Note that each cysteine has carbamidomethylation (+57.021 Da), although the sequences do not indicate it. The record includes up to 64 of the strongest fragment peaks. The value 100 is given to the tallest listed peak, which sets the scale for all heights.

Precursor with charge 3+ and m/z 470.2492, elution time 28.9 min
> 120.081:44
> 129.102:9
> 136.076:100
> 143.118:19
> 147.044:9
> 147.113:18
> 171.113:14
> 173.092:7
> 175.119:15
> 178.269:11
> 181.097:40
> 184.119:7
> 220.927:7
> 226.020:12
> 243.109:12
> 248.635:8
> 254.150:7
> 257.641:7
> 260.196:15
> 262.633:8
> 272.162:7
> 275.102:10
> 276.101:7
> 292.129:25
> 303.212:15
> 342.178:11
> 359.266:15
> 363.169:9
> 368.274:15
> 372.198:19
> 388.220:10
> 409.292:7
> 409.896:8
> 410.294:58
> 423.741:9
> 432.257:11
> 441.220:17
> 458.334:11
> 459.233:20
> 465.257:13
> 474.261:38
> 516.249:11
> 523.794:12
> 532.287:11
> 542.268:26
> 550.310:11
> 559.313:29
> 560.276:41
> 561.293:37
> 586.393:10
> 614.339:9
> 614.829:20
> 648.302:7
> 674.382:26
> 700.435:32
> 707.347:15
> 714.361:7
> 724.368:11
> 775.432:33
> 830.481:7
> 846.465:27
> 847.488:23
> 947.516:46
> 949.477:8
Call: YQAVTATLEEKR
Estimated confidence: good, 90%
Modified residues: none | Formula: C61H101N17O21 | Calculated monoisotopic mass: 1407.7358 Da | Share of listed intensity explained: 48% | Observed mass: 1407.726 Da | Order not shown by the fragments: Y1-Q2
Fragment ions:
| m/z | ion |
|---|---|
| 136.076 | imm. Y |
| 143.118 | int(AV-CO) |
| 171.113 | int(AV) |
| 173.092 | int(TA) |
| 175.119 | y1 |
| 254.150 | int(AVT-H2O) |
| 272.162 | int(AVT) |
| 275.102 | b2-NH3 |
| 292.129 | b2 |
| 303.212 | y2 |
| 363.169 | b3 |
| 388.220 | y6 2+ |
| 423.741 | y7 2+ |
| 432.257 | y3 |
| 465.257 | y8-H2O 2+ |
| 474.261 | y8 2+ |
| 523.794 | y9 2+ |
| 550.310 | y10-H2O 2+ |
| 559.313 | y10 2+ |
| 561.293 | y4 |
| 614.339 | y11-H2O 2+ |
| 614.829 | y11-NH3 2+ |
| 674.382 | y5 |
| 775.432 | y6 |
| 846.465 | y7 |
| 947.516 | y8 |

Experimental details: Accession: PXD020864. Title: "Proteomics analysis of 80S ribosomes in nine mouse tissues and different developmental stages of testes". Organism of origin: Mus musculus. Proteolysis: trypsin. Instrument = Orbitrap Fusion Lumos; fragmentation = HCD.